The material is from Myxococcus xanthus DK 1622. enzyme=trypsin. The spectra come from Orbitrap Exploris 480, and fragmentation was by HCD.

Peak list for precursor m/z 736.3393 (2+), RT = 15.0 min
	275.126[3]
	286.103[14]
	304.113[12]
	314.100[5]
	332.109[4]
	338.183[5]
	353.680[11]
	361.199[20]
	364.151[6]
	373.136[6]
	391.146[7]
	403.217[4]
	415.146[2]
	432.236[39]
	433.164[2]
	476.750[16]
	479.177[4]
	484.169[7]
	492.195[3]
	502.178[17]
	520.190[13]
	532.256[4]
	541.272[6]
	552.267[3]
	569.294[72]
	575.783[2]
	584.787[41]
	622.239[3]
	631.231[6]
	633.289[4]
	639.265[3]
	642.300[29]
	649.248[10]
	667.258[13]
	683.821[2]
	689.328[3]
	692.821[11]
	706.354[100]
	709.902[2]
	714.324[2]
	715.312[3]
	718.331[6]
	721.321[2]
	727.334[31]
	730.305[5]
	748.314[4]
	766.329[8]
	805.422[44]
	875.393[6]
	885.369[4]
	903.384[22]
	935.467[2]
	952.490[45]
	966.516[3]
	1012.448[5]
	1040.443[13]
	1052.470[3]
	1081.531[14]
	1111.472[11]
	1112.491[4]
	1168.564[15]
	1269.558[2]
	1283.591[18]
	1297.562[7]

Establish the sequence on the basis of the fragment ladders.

The neutral mass is 1470.664 Da for the 2+ precursor at m/z 736.3393.

The y series goes from the C-terminus, and its starting value is water plus a proton (19.018):
y2 361.199: +342.181 = possibly R + W
y3 432.236: +71.037 = A
y4 569.294: +137.058 = H
y5 706.354: +137.060 = H
y6 805.422: +99.068 = V
y7 952.490: +147.068 = F
y8 1081.531: +129.041 = E
y9 1168.564: +87.033 = S
y10 1283.591: +115.027 = D
MH+ exceeds the last y ion by 188.08, corresponding to possibly G + M, or S + T

Starting from a proton (1.007), the b series reads from the N-terminus:
b? 304.113: +303.106 = a gap, not read here
b? 391.146: +87.033 = S
b? 520.190: +129.044 = E
b? 667.258: +147.068 = F
b? 766.329: +99.071 = V
b? 903.384: +137.055 = H
b? 1040.443: +137.059 = H
b? 1111.472: +71.029 = A
b? 1297.562: +186.090 = W
Going from the last b ion to the whole peptide (MH+ minus water): 156.10 = R

Together the steps give (188.08 Da)DSEFVHHAWR, with each open stretch written as its mass.

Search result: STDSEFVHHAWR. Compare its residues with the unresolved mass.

Gap 188.08 -> ST (188.080)
Whole peptide: calculated 1470.664 Da, measured 1470.664.

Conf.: 99%
Ions assigned: 275.126 internal HH; 286.103 b3-H2O; 304.113 b3; 314.100 internal DSE-H2O; 332.109 internal DSE; 361.199 y2; 364.151 internal SEF; 373.136 b4-H2O; 391.146 b4; 403.217 y6++; 432.236 y3; 476.750 y7++; 479.177 internal DSEF; 492.195 a5; 502.178 b5-H2O; 520.190 b5; 541.272 y8++; 552.267 y4-NH3; 569.294 y4; 575.783 y9-H2O++; 584.787 y9++; 633.289 y10-H2O++; 639.265 a6; 642.300 y10++; 649.248 b6-H2O; 667.258 b6; 683.821 y11-H2O++; 689.328 y5-NH3; 692.821 y11++; 706.354 y5; 727.334 prec-H2O++; 748.314 b7-H2O; 766.329 b7; 805.422 y6; 875.393 a8; 885.369 b8-H2O; 903.384 b8; 935.467 y7-NH3; 952.490 y7; 1012.448 a9; 1040.443 b9; 1081.531 y8; 1111.472 b10; 1168.564 y9; 1269.558 a11; 1283.591 y10; 1297.562 b11